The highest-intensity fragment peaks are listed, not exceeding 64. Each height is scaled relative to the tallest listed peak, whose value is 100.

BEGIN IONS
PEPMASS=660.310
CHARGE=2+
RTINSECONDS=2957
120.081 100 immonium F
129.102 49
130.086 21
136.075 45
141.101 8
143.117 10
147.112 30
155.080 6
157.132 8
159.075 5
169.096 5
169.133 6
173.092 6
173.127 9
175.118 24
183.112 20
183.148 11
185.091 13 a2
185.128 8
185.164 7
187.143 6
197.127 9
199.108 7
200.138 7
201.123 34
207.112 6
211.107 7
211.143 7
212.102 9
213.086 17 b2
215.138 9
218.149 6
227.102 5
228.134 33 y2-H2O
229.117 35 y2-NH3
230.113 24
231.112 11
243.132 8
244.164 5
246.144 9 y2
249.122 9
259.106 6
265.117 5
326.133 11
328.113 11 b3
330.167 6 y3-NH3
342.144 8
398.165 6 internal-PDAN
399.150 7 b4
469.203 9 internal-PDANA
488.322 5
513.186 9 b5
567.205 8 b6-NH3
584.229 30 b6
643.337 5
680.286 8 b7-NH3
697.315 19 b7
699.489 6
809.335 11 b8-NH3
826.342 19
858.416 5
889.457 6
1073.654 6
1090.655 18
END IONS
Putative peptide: DPDANALEFTQV (0.99)
Mods: none | Intensity explained: 38% | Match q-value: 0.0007 | Protein's organism: Arabidopsis thaliana | Measured neutral mass: 1318.605 Da | Residues whose order the peaks leave open: D1-P2, E8-T10, Q11-V12

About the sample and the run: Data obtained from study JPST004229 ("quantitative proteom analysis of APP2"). The sample was obtained from Arabidopsis thaliana. The proteins underwent trypsin digestion. Peptides were fragmented with HCD and the spectra were recorded on Orbitrap Exploris 480.